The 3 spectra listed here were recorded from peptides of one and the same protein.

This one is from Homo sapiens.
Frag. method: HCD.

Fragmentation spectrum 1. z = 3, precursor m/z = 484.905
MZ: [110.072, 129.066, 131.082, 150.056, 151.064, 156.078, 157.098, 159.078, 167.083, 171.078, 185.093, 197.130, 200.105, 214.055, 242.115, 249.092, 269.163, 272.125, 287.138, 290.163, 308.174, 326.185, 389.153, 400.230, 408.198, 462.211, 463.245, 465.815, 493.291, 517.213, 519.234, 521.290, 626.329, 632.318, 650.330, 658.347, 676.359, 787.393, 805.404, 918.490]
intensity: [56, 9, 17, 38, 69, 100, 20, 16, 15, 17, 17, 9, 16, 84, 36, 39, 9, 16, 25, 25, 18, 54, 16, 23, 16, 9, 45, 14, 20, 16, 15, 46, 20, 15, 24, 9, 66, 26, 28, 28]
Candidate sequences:
#1 TM(+15.99)SAQIEGGVHGLH [almost certain, 99%]
Assignments:
y1+: 156.078
y2+: 269.163
y3+: 326.185
y4+: 463.245
y7+: 676.359
y8+: 805.404
y9+: 918.490
b2+: 249.092
y3-H2O+: 308.174
y8-H2O+: 787.393
b2-CH4SO+: 185.093
b3-CH4SO+: 272.125
b4-H2O+: 389.153
b5-H2O+: 517.213
internal SA-CO: 131.082
internal GV: 157.098
internal SA: 159.078
internal AQ: 200.105
internal SAQ: 287.138
immonium H: 110.072

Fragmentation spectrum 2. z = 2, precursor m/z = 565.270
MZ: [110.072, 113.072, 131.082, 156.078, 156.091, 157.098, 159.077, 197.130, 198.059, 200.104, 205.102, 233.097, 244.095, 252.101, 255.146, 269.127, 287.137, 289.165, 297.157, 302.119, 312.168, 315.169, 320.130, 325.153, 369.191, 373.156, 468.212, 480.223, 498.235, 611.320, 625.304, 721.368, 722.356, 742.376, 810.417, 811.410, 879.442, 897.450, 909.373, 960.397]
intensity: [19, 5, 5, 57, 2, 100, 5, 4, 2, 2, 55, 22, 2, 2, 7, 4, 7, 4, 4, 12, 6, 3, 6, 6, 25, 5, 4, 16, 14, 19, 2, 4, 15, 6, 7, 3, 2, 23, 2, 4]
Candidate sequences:
#1 TMSAQIEGGVH [almost certain, 99%]
Assignments:
y1+: 156.078
y2+: 255.146
y3+: 312.168
y4+: 369.191
y5+: 498.235
y6+: 611.320
y8+: 810.417
y9+: 897.450
b2+: 233.097
b3+: 320.130
y5-H2O+: 480.223
y6-H2O++: 297.157
y7-H2O+: 721.368
y7-NH3+: 722.356
y9-H2O+: 879.442
b3-H2O+: 302.119
b4-H2O+: 373.156
a2+: 205.102
internal SA-CO: 131.082
internal GV: 157.098
internal SA: 159.077
internal AQ: 200.104
internal EGG: 244.095
internal SAQ-H2O: 269.127
internal SAQ: 287.137
immonium H: 110.072

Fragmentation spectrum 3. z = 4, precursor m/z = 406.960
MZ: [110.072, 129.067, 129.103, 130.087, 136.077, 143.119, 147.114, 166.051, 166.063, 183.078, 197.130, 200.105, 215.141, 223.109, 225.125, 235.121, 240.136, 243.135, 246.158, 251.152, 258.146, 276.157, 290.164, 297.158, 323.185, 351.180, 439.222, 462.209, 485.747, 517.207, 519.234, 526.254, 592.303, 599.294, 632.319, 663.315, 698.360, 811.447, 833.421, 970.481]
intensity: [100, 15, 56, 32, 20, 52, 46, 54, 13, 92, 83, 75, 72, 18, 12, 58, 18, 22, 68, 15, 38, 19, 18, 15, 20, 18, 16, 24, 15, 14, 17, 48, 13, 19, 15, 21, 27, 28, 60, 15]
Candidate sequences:
#1 AQIEGGVHGLHSYEK [almost certain, 99%]
Assignments:
y1+: 147.114
y2+: 276.157
y3+: 439.222
y4+: 526.254
y5+: 663.315
y7+: 833.421
y8+: 970.481
y8++: 485.747
y11++: 592.303
b2+: 200.105
y1-H2O+: 129.103
y1-NH3+: 130.087
y2-H2O+: 258.146
b2-NH3+: 183.078
internal IE-CO: 215.141
internal IE-H2O: 225.125
internal IE: 243.135
internal LH: 251.152
internal GGVH: 351.180
internal HSYE: 517.207
immonium H: 110.072
immonium Y: 136.077

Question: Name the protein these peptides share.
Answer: Inosine-5'-monophosphate dehydrogenase 1 (IMPDH1, P20839).

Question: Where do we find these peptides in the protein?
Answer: TMSAQIEGGVH (494-504), TMSAQIEGGVHGLH (494-507), AQIEGGVHGLHSYEK (497-511).

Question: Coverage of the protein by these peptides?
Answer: covered=18; length=514 residues; coverage=4%